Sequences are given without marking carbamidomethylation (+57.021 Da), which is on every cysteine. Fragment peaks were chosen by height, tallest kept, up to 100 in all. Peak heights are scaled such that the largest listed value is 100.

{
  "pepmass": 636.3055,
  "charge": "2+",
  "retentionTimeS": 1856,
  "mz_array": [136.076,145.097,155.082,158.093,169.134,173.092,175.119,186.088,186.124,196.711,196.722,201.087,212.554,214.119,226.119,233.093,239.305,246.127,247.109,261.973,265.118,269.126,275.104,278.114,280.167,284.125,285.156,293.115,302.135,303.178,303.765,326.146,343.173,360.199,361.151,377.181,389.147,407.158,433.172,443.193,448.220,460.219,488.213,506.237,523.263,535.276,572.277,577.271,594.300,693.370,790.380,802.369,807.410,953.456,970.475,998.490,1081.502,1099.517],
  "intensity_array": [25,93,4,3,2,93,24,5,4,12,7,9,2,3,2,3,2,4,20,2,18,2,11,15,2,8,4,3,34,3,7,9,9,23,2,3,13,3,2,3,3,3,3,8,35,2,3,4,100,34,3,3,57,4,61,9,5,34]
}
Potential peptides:
1. TAEYNVAYGQR: 99%
Modified residues: none; Intensity explained: 88%; Bond coverage: 9 of 10; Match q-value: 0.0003; Species: Equus caballus; Precursor neutral mass: 1270.596 Da; Residues whose order the peaks leave open: T1-A2
Peak assignments: 136.076 -> Y immonium, 145.097 -> a2, 155.082 -> b2-H2O, 158.093 -> y1-NH3, 173.092 -> b2, 175.119 -> y1, 186.088 -> int GQ, 186.124 -> int NV-CO, 201.087 -> int AE, 214.119 -> int NV, 265.118 -> int EY-CO, 275.104 -> int EY-H2O, 278.114 -> int YN, 284.125 -> b3-H2O, 285.156 -> int NVA, 293.115 -> int EY, 302.135 -> b3, 303.178 -> y2, 343.173 -> y3-NH3, 360.199 -> y3, 377.181 -> int YNV, 389.147 -> int EYN-H2O, 407.158 -> int EYN, 448.220 -> int YNVA, 506.237 -> y4-NH3, 523.263 -> y4, 577.271 -> y5-NH3, 594.300 -> y5, 693.370 -> y6, 790.380 -> y7-NH3, 807.410 -> y7, 953.456 -> y8-NH3, 970.475 -> y8, 1081.502 -> y9-H2O, 1099.517 -> y9

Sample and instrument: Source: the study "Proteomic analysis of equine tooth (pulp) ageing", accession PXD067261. The sample under study is from Equus caballus. Sample conditions: material: dental pulp of cheek tooth; extract: guanidine hydrochloride extract. Digestion: trypsin. Spectra were acquired on Q Exactive HF.